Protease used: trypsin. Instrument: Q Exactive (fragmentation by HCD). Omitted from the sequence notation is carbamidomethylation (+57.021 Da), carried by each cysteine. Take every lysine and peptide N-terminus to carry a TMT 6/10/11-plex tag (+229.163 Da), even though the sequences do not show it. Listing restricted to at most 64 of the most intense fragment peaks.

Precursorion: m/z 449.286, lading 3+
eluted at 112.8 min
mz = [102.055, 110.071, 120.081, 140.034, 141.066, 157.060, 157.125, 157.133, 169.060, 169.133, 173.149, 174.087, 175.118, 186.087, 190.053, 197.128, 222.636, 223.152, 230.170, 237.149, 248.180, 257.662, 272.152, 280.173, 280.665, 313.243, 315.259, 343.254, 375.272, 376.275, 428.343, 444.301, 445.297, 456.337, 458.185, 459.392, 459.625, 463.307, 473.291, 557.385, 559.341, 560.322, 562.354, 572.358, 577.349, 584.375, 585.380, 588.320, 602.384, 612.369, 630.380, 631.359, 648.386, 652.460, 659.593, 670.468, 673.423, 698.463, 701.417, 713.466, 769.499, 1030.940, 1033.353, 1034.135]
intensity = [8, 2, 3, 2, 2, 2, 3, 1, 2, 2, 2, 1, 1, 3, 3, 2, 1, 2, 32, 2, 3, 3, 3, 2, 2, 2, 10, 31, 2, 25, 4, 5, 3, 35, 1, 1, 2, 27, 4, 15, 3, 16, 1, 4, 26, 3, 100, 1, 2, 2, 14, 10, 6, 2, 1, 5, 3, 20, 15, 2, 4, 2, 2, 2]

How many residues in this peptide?
It contains 8 residues.

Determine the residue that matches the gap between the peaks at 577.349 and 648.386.
Subtraction gives 71.037, which matches the residue mass of alanine (A) (71.037).

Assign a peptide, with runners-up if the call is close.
{"LLEIANSK": 0.99}

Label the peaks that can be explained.
b3 = 585.380 | b2 = 456.337 | intact tag = 230.170 | b1 = 343.254 | y2 = 463.307 | y3 = 577.349 | y1 = 376.275 | b4 = 698.463 | y3-17 = 560.322 | a3 = 557.385 | y4-18 = 630.380 | y4-17 = 631.359 | a1 = 315.259 | E immonium = 102.055 | y4 = 648.386 | a4 = 670.468 | b5 = 769.499 | a2 = 428.343 | internal-AN = 186.087 | y3-18 = 559.341 | p^2 = 673.423 | y2-18 = 445.297 | y2-18^2 = 223.152 | y3-17^2 = 280.665 | y3-18^2 = 280.173

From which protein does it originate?
Ribosomal RNA processing protein 1 homolog B (Rrp1b, Q91YK2), residues 300 to 307.

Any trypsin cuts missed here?
Zero missed sites.

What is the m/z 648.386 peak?
At m/z 648.386 the ion is y4, which denotes the last 4 residues (ANSK), charge 1+.